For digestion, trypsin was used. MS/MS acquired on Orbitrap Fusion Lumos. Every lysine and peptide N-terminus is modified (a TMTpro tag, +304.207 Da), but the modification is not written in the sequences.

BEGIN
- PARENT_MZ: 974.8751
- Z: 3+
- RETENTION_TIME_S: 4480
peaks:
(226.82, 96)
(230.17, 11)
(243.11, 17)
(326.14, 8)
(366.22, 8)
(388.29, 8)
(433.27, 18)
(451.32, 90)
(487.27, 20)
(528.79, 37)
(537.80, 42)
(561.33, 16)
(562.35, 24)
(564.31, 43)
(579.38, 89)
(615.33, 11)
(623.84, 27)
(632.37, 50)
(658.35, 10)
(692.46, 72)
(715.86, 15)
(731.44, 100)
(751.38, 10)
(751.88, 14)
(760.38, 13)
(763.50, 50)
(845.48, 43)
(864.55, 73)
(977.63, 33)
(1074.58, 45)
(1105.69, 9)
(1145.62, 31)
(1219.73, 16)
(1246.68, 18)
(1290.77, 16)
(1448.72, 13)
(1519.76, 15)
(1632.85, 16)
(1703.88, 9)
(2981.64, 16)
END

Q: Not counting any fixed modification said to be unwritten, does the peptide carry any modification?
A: Nope.

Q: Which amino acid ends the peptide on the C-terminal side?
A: Lysine, K.

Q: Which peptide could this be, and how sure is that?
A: QQAVNQTATSDALANQLTALQK [0.99]

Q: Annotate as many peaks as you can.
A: b4 = 731.44, y1 = 451.32, y2 = 579.38, y5 = 864.55, y3 = 692.46, y4 = 763.50, b3 = 632.37, b7 = 1074.58, b5 = 845.48, y6 = 977.63, b8 = 1145.62, y2-NH3 = 562.35, b1 = 433.27, b9 = 1246.68, internal NQ = 243.11, y8 = 1219.73, y9 = 1290.77, b2 = 561.33, b13 = 1632.85, b12 = 1519.76, b11 = 1448.72, b3-NH3 = 615.33, b14 = 1703.88, y7 = 1105.69

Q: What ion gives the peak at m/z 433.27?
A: The signal at m/z 433.27 is annotated b1: the first residue (Q), charge 1+.

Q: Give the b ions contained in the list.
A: b1, b2, b3, b4, b5, b7, b8, b9, b11, b12, b13 and b14.